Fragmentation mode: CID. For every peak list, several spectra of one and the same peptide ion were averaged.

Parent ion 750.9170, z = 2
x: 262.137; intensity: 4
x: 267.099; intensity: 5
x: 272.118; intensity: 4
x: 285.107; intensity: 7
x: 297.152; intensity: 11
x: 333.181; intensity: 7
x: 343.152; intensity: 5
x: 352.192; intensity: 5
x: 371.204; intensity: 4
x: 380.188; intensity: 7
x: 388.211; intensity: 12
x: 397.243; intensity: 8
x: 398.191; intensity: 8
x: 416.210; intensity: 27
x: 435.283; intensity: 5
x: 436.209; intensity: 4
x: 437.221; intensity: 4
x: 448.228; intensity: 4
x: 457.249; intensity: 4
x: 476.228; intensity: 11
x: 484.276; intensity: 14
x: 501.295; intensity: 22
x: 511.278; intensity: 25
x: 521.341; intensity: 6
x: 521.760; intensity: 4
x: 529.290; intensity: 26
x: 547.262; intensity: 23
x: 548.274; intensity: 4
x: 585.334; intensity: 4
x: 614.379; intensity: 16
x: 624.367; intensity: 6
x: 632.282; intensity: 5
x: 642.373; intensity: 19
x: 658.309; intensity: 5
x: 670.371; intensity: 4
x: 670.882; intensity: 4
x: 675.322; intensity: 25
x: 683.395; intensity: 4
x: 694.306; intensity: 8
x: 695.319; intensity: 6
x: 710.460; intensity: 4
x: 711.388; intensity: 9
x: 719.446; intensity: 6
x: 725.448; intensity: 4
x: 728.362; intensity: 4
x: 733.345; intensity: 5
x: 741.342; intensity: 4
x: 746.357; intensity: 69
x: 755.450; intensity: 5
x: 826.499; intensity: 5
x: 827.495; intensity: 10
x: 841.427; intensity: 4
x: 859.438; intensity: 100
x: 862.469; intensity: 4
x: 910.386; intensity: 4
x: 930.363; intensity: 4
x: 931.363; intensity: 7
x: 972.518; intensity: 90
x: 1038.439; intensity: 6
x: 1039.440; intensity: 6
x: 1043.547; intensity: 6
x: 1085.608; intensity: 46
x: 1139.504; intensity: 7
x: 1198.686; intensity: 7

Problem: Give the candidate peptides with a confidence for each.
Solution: GSTGLLILAQADVDK (99%)

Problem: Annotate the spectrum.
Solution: y8+ = 859.438, y9+ = 972.518, y7+ = 746.357, y10+ = 1085.608, b5+ = 416.210, b6+ = 529.290, y6+ = 675.322, b6-H2O+ = 511.278, y5+ = 547.262, a6+ = 501.295, b7+ = 642.373, a7+ = 614.379, a5+ = 388.211, y4+ = 476.228, b5-H2O+ = 398.191, y11+ = 1198.686, b7-H2O+ = 624.367, b8+ = 755.450, b9+ = 826.499, y5+ isotope = 548.274, y8-H2O+ = 841.427, y13-NH3++ isotope = 670.882, y2+ = 262.137, y13-NH3++ = 670.371

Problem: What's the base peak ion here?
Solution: Ion: y8+. m/z: 859.438. Corresponds to the last 8 residues (LAQADVDK), charge 1+.

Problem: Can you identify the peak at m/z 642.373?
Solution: m/z 642.373 is b7+: the first 7 residues (GSTGLLI), charge 1+.